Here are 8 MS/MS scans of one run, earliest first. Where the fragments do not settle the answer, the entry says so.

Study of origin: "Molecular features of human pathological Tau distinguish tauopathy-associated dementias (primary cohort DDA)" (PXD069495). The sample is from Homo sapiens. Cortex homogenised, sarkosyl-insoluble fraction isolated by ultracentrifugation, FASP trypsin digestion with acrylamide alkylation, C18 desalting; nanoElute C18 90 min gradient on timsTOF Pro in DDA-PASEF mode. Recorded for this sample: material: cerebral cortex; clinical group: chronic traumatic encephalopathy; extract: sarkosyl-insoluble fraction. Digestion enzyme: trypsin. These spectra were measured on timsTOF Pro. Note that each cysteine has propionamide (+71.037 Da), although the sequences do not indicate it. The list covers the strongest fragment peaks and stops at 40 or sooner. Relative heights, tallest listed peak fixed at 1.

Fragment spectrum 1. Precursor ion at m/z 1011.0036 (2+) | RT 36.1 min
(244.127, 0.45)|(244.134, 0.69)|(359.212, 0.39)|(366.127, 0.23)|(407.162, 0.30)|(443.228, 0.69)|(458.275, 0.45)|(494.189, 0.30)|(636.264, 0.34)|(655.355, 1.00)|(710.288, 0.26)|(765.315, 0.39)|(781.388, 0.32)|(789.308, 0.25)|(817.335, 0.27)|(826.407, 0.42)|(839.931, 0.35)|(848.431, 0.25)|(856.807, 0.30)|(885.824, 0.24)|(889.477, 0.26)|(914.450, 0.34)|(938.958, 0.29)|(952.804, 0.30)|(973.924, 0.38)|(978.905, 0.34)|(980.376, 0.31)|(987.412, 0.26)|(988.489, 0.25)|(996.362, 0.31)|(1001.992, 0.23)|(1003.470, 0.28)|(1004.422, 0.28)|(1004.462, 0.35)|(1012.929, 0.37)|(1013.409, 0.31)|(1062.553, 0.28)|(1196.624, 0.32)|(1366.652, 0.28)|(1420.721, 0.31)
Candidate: RVASGPSPGEGISPQSAQAPQ (confidence 35%)
Identified fragments: 244.127 is y2 | 443.228 is y4 | 655.355 is b7 | 781.388 is b17-NH3 2+ | 826.407 is y8 | 1001.992 is parent-H2O 2+ | 1366.652 is y14 | 1420.721 is b15

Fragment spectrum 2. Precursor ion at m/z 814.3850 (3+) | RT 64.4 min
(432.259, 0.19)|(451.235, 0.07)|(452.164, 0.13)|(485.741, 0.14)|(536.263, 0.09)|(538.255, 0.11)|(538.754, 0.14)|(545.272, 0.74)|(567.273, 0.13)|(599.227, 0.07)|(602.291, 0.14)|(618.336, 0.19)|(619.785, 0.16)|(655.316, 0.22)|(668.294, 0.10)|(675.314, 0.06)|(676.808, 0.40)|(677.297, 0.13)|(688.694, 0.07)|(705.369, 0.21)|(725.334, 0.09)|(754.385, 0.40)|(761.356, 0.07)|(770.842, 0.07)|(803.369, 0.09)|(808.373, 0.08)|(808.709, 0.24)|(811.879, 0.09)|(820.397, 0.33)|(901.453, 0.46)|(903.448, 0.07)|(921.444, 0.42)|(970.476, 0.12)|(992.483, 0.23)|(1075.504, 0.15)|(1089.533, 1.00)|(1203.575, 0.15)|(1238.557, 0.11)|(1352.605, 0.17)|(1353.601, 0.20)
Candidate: ARPSDQVFCYNPATDSWSAVR (confidence 99%)
Bonds covered: 12 of 20
Identified fragments: 432.259 is y4 | 451.235 is b8 2+ | 452.164 is int. CYN | 536.263 is y10-H2O 2+ | 538.255 is b9 2+ | 538.754 is b9 2+ isotope | 545.272 is y10 2+ | 599.227 is int. FCYN | 602.291 is y11 2+ | 618.336 is y5 | 619.785 is b10 2+ | 655.316 is b6 | 668.294 is b11-NH3 2+ | 675.314 is y12-NH3 2+ | 676.808 is b11 2+ | 705.369 is y6 | 725.334 is b12 2+ | 754.385 is b7 | 770.842 is y13 2+ | 803.369 is y7-NH3 | 808.373 is parent-H2O 3+ | 808.709 is parent-NH3 3+ | 820.397 is y7 | 901.453 is b8 | 921.444 is y8 | 992.483 is y9 | 1075.504 is b9 | 1089.533 is y10 | 1203.575 is y11 | 1238.557 is b10 | 1352.605 is b11 | 1353.601 is b11 isotope

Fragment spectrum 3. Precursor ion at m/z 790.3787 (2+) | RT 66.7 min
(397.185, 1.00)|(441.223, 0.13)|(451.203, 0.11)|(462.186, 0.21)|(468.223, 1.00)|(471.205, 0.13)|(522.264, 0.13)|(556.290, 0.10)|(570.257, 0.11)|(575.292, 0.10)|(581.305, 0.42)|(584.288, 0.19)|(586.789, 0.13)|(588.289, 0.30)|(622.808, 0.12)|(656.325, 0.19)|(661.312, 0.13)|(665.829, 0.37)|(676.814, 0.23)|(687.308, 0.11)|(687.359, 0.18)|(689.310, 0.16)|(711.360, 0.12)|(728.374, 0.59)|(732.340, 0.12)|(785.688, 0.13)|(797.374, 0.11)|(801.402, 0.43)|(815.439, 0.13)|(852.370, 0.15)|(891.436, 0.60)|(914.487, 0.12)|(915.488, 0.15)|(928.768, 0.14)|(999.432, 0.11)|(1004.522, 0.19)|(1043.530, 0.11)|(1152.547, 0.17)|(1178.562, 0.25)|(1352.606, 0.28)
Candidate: VQCCLYFIAPSGH (confidence 99%)
Bonds covered: 8 of 12
Identified fragments: 397.185 is y4 | 451.203 is int. CLY | 462.186 is int. CCL | 468.223 is y5 | 581.305 is y6 | 661.312 is a5 | 676.814 is y11 2+ | 689.310 is b5 | 728.374 is y7 | 732.340 is y12-NH3 2+ | 852.370 is b6 | 891.436 is y8 | 999.432 is b7 | 1004.522 is y9 | 1178.562 is y10 | 1352.606 is y11

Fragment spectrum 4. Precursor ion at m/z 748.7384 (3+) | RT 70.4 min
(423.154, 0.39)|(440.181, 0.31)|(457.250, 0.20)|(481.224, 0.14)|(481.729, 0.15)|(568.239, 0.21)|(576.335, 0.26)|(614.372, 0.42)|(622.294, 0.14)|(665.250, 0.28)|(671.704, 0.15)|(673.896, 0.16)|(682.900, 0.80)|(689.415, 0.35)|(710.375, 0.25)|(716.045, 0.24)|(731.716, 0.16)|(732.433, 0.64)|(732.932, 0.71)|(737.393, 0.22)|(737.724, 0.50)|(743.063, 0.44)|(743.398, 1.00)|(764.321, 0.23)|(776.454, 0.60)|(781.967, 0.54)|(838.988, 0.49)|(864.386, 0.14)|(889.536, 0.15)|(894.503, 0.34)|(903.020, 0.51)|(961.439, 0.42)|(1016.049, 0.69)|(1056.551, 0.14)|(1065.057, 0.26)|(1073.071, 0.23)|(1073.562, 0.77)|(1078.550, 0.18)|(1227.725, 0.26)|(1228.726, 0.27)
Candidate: VD(-h2o)QDQNVVHPQLLSLTSQLK (confidence 45%) / VDQD(-h2o)QNVVHPQLLSLTSQLK (confidence 45%)
The site of the modification is ambiguous.
Identified fragments, taking the likeliest candidate: 423.154 is b4-NH3 | 440.181 is b4 | 568.239 is b5 | 576.335 is y5 | 614.372 is y11 2+ | 665.250 is b6-NH3 | 673.896 is y12-H2O 2+ | 682.900 is y12 2+ | 689.415 is y6 | 732.433 is y13 2+ | 732.932 is y13 2+ isotope | 743.063 is parent-NH3 3+ | 743.398 is parent-NH3 3+ isotope | 764.321 is b7-NH3 | 776.454 is y7 | 781.967 is y14 2+ | 838.988 is y15 2+ | 889.536 is y8 | 894.503 is y16-NH3 2+ | 903.020 is y16 2+ | 1016.049 is y18-NH3 2+ | 1073.071 is y19 2+ | 1227.725 is y11 | 1228.726 is y11 isotope

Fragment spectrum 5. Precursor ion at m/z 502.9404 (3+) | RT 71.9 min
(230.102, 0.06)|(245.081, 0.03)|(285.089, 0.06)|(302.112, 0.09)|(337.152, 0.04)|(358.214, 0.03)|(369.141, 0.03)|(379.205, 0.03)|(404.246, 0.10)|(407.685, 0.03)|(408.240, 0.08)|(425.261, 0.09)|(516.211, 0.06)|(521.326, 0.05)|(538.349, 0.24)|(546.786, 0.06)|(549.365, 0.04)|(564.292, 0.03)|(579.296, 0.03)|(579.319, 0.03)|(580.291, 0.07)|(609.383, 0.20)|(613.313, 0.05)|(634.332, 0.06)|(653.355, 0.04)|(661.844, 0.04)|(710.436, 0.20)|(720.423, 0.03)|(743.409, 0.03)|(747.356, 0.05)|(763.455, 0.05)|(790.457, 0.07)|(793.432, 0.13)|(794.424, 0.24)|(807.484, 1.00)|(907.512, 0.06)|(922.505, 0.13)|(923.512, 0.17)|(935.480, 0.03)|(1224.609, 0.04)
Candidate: IAVDWDPTALHLR (confidence 99%)
Bonds covered: 7 of 12
Identified fragments: 302.112 is int. DW | 404.246 is y7 2+ | 408.240 is y3-NH3 | 425.261 is y3 | 516.211 is int. VDWD | 521.326 is y4-NH3 | 538.349 is y4 | 609.383 is y5 | 661.844 is y11 2+ | 710.436 is y6 | 790.457 is y7-NH3 | 807.484 is y7 | 922.505 is y8

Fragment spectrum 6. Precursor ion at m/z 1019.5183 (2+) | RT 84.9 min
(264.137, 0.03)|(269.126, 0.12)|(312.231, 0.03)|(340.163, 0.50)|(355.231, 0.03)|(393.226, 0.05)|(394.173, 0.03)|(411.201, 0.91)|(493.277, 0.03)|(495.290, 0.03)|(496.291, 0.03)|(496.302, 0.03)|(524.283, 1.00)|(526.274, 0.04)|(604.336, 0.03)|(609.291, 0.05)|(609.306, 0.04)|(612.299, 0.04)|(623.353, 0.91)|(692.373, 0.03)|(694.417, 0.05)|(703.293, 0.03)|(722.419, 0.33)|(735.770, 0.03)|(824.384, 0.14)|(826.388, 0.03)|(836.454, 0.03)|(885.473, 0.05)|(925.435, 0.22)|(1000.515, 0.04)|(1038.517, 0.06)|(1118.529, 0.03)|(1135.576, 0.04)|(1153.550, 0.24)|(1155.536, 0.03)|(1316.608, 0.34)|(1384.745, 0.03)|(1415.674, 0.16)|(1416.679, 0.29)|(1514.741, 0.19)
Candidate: PANIQVVYDGLFGTNTNSK (confidence 70%) / PANQIVVYDGLFGTNTNSK (confidence 15%)
The peaks leave doubt about the order of one residue pair.
Identified fragments, taking the likeliest candidate: 524.283 is b5 | 623.353 is b6 | 722.419 is b7 | 885.473 is b8 | 1000.515 is b9 | 1038.517 is y10 | 1153.550 is y11 | 1316.608 is y12 | 1415.674 is y13 | 1514.741 is y14

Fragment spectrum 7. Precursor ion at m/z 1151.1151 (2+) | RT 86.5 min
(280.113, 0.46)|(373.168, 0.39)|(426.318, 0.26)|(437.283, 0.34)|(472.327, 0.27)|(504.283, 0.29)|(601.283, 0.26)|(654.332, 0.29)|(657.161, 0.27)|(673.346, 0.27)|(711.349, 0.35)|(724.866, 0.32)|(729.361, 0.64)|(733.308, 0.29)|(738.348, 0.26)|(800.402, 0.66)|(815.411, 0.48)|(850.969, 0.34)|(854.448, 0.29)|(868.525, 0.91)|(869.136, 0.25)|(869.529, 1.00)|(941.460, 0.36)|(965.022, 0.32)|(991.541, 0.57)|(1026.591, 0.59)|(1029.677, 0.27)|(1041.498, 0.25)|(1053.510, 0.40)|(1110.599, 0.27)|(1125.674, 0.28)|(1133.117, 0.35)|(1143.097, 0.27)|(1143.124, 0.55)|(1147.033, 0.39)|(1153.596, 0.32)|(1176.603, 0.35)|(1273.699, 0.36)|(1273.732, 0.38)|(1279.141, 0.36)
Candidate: (fo)-AVIGMTAGATGAFVGTPAEVALIR (confidence 35%)
Identified fragments: 472.327 is y4 | 654.332 is b7-H2O | 711.349 is b8-H2O | 729.361 is b8 | 800.402 is b9 | 850.969 is y18 2+ | 868.525 is y8 | 869.529 is y8 isotope | 1026.591 is y10 | 1125.674 is y11

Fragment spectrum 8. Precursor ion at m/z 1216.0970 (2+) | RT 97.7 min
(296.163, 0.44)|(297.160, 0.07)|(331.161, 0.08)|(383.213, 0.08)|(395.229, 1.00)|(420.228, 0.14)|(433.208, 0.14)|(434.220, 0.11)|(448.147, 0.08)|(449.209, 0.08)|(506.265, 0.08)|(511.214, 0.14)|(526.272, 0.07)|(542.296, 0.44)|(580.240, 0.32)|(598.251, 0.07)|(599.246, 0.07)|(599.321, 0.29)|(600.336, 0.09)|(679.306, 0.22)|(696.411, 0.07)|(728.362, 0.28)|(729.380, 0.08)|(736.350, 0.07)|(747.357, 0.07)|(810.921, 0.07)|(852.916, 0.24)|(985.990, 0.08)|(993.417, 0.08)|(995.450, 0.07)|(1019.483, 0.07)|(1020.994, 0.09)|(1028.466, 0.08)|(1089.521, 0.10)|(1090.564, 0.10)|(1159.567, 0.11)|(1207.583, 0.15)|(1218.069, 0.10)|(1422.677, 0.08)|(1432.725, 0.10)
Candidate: (fo)-GPLVFGEPIAASLGTDGTHYWSK (confidence 40%)
Identified fragments: 296.163 is b3 | 395.229 is b4 | 420.228 is y3 | 433.208 is int. VFGE | 542.296 is b5 | 599.321 is b6 | 728.362 is b7 | 747.357 is y14 2+ | 1207.583 is parent-NH3 2+ | 1422.677 is y13